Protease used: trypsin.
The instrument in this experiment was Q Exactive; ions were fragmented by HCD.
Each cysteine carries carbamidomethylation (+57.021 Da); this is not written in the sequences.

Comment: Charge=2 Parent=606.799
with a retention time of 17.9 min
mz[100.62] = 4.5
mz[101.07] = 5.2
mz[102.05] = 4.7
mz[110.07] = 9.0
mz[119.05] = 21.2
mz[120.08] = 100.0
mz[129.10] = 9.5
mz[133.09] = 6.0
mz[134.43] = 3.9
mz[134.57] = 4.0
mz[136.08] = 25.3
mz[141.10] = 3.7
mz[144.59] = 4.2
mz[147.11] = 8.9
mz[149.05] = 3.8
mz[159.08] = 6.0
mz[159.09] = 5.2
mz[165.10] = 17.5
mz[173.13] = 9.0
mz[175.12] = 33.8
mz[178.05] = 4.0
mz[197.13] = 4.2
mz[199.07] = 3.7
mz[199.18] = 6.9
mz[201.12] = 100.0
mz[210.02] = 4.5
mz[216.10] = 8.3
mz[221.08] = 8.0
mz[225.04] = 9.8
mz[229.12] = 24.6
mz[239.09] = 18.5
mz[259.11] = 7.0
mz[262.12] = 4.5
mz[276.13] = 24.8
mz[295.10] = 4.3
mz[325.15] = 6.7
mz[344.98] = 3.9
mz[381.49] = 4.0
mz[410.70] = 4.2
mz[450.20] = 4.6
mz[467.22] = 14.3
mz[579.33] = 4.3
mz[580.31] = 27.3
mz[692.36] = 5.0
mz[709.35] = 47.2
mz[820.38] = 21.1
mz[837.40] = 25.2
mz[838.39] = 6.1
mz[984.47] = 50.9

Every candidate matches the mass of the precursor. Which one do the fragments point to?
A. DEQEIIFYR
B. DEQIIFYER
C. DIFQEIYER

Option C. Matched ions (b and y): 1 for A, 2 for B and 7 for C.

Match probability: 0.99
Assignments: 175.12 y1, 467.22 y3, 580.31 y4, 709.35 y5, 837.40 y6, 984.47 y7, 229.12 b2, 450.20 y3-NH3, 820.38 y6-NH3, 410.70 y6-NH3(2+), 201.12 a2, 276.13 internal-FQ, 101.07 imm(Q), 102.05 imm(E), 120.08 imm(F), 136.08 imm(Y)